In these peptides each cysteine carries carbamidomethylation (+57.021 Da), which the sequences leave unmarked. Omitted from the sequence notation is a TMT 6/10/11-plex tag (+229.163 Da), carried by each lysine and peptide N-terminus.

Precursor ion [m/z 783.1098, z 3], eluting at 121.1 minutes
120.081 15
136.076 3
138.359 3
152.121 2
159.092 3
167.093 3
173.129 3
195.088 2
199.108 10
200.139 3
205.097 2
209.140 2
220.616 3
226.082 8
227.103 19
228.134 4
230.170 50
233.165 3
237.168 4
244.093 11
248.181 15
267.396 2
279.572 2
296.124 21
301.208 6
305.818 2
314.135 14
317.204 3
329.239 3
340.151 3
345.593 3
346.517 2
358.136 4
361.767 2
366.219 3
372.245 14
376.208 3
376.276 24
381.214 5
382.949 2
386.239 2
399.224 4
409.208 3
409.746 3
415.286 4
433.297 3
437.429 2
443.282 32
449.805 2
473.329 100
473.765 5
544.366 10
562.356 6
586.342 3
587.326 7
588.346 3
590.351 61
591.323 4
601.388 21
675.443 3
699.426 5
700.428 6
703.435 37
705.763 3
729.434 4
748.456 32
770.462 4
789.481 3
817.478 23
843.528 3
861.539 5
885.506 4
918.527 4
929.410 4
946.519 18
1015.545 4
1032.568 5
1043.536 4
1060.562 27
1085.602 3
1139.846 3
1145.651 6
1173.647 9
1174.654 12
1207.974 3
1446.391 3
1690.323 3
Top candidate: AAAFLNENLPESIFGAPK, confident, 99%
Mods: only the fixed ones
Calculated mass: 2346.2989 Da
Matched intensity: 80%
Backbone bonds with an ion: 15 of 17
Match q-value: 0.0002
Protein match: Splicing factor 3B subunit 3 (Sf3b3, Q921M3)
Organism: Mus musculus
Precursor neutral mass: 2346.308 Da
Residues the ladder does not order: P10-S12
Assignments: 376.276 = y1; 473.329 = y2; 237.168 = y2++; 544.366 = y3; 601.388 = y4; 748.456 = y5; 861.539 = y6; 301.208 = b1; 372.245 = b2; 443.282 = b3; 590.351 = b4; 703.435 = b5; 817.478 = b6; 946.519 = b7; 1060.562 = b8; 1173.647 = b9; 366.219 = y5-NH3++; 1015.545 = y17-NH3++; 1043.536 = b8-NH3; 415.286 = a3; 562.356 = a4; 675.443 = a5; 789.481 = a6; 918.527 = a7; 1032.568 = a8; 1145.651 = a9; 199.108 = PE-CO internal; 200.139 = LN-CO internal; 205.097 = FG internal; 226.082 = NE-H2O internal; 227.103 = PE internal; 228.134 = LN internal; 244.093 = NE internal; 296.124 = PES-H2O internal; 314.135 = PES internal; 358.136 = NEN internal; 120.081 = immonium F; 230.170 = whole tag; 1174.654 = b9 isotope

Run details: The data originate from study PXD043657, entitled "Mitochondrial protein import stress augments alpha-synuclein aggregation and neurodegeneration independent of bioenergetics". The sample was prepared from Mus musculus. The digest was prepared with trypsin. MS instrument: Orbitrap Fusion Lumos.